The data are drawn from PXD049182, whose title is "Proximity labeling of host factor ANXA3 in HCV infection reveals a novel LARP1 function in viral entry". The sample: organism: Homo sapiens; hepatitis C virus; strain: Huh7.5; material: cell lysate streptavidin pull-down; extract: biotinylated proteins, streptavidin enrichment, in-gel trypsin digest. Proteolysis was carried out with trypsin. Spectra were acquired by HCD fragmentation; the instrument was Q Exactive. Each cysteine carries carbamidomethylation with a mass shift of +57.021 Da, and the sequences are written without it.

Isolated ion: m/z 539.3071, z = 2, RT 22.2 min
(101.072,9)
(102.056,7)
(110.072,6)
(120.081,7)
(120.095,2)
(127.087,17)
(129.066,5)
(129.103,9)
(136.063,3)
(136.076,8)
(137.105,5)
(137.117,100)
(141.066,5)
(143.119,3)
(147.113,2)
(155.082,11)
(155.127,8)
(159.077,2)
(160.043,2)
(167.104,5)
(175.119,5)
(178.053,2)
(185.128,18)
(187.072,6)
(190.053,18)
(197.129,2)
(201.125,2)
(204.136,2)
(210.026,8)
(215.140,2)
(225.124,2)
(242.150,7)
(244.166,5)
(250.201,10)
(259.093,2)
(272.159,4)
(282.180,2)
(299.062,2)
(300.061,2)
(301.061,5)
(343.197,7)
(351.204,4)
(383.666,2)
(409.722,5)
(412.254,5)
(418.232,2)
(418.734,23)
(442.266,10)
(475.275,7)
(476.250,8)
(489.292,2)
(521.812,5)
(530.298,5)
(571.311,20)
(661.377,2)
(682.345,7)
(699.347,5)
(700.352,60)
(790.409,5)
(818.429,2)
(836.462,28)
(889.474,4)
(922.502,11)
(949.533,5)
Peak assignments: 185.128 (y1 +R[Label:13C(6)15N(4)]) | 272.159 (y2 +S) | 343.197 (y3 +A) | 442.266 (y4 +V) | 571.311 (y5 +E) | 700.352 (y6 +E) | 836.462 (y7 +K[Label:13C(6)15N(2)]) | 418.734 (y7^2) | 475.275 (y8^2 +L) | 129.066 (b2 +GA) | 242.150 (b3 +L) | 682.345 (y6-H2O) | 489.292 (b5-H2O) | 101.072 (a2) | 530.298 (prec-H2O^2) | 102.056 (E immonium)
Call: GALK[Label:13C(6)15N(2)]EEVASR[Label:13C(6)15N(4)] (0.99)
PTMs: a heavy SILAC label on K4 and a heavy SILAC label on R10
Precursor mass error: +4.8 ppm
Share of listed intensity explained: 39%
Bonds covered: 8 of 9
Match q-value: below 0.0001
Observed mass: 1076.600 Da